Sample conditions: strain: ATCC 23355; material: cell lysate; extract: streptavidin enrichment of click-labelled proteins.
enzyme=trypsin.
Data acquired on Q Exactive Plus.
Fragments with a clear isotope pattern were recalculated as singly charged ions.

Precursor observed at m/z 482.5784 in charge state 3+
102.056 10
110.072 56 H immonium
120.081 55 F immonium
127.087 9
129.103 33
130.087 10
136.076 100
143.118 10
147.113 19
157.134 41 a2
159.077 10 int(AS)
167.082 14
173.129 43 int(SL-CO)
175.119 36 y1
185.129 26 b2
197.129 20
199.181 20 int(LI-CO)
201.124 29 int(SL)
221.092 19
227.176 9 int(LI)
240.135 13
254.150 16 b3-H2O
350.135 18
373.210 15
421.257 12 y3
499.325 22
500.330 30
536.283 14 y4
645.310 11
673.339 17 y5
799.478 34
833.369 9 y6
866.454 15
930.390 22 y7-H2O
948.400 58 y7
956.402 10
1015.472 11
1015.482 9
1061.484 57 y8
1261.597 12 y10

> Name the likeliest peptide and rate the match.
LASLIS[Formyl]C[Carbamidomethyl]HDVFR 90%

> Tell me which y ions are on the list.
y1, y3, y4, y5, y6, y7, y8 and y10.

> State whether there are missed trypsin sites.
Count: 0.